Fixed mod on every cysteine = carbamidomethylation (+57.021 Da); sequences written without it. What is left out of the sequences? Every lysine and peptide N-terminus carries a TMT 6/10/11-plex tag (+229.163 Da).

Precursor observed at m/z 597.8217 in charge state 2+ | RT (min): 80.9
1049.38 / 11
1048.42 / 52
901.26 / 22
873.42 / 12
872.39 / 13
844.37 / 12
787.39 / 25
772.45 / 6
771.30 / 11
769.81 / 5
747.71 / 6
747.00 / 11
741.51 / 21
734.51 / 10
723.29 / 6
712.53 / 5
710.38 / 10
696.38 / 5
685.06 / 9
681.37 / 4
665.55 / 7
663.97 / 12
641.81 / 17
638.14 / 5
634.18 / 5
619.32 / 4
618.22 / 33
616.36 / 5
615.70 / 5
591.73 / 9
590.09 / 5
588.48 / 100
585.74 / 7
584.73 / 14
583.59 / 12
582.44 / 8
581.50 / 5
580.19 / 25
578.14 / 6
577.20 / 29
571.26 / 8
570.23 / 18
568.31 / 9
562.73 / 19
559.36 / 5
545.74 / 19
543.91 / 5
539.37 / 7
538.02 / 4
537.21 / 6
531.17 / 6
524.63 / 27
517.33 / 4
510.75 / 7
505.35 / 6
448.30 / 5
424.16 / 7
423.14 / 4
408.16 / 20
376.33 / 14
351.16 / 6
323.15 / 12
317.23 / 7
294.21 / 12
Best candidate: FAEPIGGFQ [almost certain, 98%]
Precursor mass error: +0.4 ppm
Intensity explained: 41%
Bonds covered: 6 of 8
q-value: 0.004
Protein: Protein phosphatase methylesterase 1 (Ppme1, Q8BVQ5)
Residues: 372-380
Observed mass: 1193.629 Da
Residues whose order the peaks leave open: F1-A2, P4-I5
Peak assignments: y3 at 351.16 | y4 at 408.16 | y6 at 618.22 | b2 at 448.30 | b3 at 577.20 | b5 at 787.39 | b6 at 844.37 | b7 at 901.26 | b8 at 1048.42 | b3-H2O at 559.36 | precursor-H2O++ at 588.48 | b3 iso1 at 578.14 | y6 iso1 at 619.32 | b8 iso1 at 1049.38

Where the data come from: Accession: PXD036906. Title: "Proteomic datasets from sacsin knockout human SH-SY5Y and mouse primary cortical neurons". organism=Mus musculus. Lysates acetone precipitated, reduced, alkylated, trypsin digested, TMT labelled and mixed, high pH reversed-phase fractionated into 24 concatenated fractions; nanoLC C18 on Orbitrap Fusion Lumos in SPS-MS3 mode. Proteins were digested with trypsin. Fragmentation = CID. Expect fragment mass errors of up to 0.5 m/z.